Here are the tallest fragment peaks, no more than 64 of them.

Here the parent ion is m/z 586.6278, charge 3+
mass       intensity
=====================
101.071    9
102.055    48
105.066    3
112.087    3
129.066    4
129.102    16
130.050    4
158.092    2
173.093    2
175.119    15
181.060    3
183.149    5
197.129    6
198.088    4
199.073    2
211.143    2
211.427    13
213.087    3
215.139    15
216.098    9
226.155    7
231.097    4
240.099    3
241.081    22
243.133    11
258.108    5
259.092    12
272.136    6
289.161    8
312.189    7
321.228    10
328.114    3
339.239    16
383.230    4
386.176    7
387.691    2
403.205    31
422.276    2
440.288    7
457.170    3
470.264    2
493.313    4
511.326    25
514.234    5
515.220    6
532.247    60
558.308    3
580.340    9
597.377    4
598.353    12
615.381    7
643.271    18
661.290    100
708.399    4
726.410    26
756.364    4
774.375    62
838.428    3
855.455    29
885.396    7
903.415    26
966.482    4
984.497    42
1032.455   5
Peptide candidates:
1. KPITASQEELEENNR (near certain, 99%)
Molecular formula: C72H120N22O29
Bonds covered: 13 of 14
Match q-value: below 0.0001
Source protein: Ribosomal RNA small subunit methyltransferase H (rsmH, Q07876)
Position in protein: 284-298
Protein's organism: Bacillus subtilis
Precursor neutral mass: 1756.862 Da
Identified fragments: imm. Q = 101.07, imm. E = 102.06, imm. R-NH3 = 112.09, y1-NH3 = 158.09, internal TA = 173.09, y1 = 175.12, internal PI-CO = 183.15, internal IT-H2O = 197.13, internal SQ-H2O = 198.09, internal PI = 211.14, internal IT = 215.14, internal SQ = 216.10, b2 = 226.16, internal EE-CO = 231.10, internal QE-H2O = 240.10, internal EE-H2O = 241.08, internal EL = 243.13, internal QE = 258.11, internal EE = 259.09, y2-NH3 = 272.14, y2 = 289.16, b3-H2O = 321.23, b3 = 339.24, internal PITA = 383.23, y3-NH3 = 386.18, y6++ = 387.69, y3 = 403.21, b4-H2O = 422.28, b4 = 440.29, b5-H2O = 493.31, b5 = 511.33, y4-H2O = 514.23, y4-NH3 = 515.22, y4 = 532.25, b6-H2O = 580.34, b6 = 598.35, y5-H2O = 643.27, y5 = 661.29, b7-H2O = 708.40, b7 = 726.41, y6-H2O = 756.36, y6 = 774.38, b8-NH3 = 838.43, b8 = 855.46, y7-H2O = 885.40, y7 = 903.42, b9-H2O = 966.48, b9 = 984.50, y8 = 1032.46

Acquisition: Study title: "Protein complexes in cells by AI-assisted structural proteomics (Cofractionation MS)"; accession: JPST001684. The sample was obtained from Bacillus subtilis subsp. subtilis str. 168. Sample conditions: strain: 168. The enzyme used for digestion was trypsin. Source instrument: Q Exactive.